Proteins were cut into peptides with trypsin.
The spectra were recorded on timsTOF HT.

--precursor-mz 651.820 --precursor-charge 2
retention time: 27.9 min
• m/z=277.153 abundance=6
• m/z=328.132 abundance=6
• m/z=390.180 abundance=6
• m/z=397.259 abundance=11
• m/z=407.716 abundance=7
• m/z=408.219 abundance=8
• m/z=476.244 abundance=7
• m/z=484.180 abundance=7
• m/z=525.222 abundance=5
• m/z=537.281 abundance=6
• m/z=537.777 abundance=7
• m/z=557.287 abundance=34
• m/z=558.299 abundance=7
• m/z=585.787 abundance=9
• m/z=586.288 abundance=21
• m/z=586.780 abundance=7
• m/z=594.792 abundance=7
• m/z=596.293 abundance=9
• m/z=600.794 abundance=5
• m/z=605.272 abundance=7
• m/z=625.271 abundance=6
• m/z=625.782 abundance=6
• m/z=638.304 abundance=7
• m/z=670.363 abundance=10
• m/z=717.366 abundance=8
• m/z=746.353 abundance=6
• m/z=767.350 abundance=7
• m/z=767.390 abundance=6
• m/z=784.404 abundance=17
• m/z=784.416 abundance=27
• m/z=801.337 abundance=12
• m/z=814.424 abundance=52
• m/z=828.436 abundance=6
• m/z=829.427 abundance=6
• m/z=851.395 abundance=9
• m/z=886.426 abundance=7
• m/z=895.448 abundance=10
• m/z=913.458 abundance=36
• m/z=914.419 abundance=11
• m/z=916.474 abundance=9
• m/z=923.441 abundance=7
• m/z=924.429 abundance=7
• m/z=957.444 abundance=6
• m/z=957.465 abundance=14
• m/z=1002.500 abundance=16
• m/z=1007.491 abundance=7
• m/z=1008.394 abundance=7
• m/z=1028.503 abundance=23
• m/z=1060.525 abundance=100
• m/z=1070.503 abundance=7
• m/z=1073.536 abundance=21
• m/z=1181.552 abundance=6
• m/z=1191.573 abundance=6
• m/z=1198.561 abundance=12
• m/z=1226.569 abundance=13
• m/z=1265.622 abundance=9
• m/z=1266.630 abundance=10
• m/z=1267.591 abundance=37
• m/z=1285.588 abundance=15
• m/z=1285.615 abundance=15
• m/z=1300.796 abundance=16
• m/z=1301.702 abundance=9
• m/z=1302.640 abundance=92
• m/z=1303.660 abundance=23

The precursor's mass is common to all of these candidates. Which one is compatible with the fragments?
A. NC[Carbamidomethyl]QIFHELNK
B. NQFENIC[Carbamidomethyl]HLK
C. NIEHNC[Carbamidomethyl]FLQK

Choose B, NQFENIC[Carbamidomethyl]HLK. Looking at matched b and y ions, we get 1 for A, 9 for B and 1 for C.

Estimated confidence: very high, 99%
Labelled peaks:
m/z 390.180: b3
m/z 397.259: y3
m/z 525.222: int. NIC[Carbamidomethyl]H
m/z 557.287: y4
m/z 585.787: y9-18^2+
m/z 586.288: y9-17^2+
m/z 594.792: y9^2+
m/z 670.363: y5
m/z 746.353: b6
m/z 767.390: y6-17
m/z 784.416: y6
m/z 895.448: y7-18
m/z 913.458: y7
m/z 1060.525: y8